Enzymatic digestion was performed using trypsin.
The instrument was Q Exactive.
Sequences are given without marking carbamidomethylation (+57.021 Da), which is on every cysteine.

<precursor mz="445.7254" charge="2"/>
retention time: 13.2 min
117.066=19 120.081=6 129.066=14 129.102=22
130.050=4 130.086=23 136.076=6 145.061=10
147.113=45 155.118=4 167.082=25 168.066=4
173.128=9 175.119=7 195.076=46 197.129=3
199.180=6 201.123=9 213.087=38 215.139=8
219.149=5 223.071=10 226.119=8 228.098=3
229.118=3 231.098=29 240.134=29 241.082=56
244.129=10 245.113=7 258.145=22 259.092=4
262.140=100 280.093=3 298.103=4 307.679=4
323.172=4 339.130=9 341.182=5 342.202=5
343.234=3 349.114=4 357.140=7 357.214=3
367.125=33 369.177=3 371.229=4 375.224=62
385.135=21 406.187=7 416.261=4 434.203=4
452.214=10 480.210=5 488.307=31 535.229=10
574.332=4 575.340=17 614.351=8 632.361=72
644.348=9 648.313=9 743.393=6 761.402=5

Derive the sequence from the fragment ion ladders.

Precursor (2+) at m/z 445.7254: neutral mass 889.436 Da.

y ladder, read from the C-terminal end, beginning with water plus a proton (19.018):
y1 147.113: +128.095 = K
y2 262.140: +115.027 = D
y3 375.224: +113.084 = L/I
y4 488.307: +113.083 = L/I
y5 575.340: +87.033 = S
y6 632.361: +57.021 = G
y7 761.402: +129.041 = E
The gap from the last y ion to the whole peptide (MH+) is 129.04, which corresponds to E

Match: EEGSLLDK, calculated mass 889.439 Da. Telling L from I takes more than these masses.

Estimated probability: 99%
Peaks accounted for: 117.066 (internal-GS-CO) | 129.102 (y1-H2O) | 130.086 (y1-NH3) | 145.061 (internal-GS) | 147.113 (y1) | 173.128 (internal-SL-CO) | 201.123 (internal-SL) | 229.118 (internal-LD) | 231.098 (a2) | 240.134 (internal-GSL-H2O) | 241.082 (b2-H2O) | 244.129 (y2-H2O) | 245.113 (y2-NH3) | 258.145 (internal-GSL) | 259.092 (b2) | 262.140 (y2) | 298.103 (b3-H2O) | 307.679 (y6-H2O 2+) | 342.202 (internal-LLD) | 357.214 (y3-H2O) | 371.229 (internal-GSLL) | 375.224 (y3) | 385.135 (b4-H2O) | 488.307 (y4) | 575.340 (y5) | 614.351 (y6-H2O) | 632.361 (y6) | 743.393 (y7-H2O) | 761.402 (y7)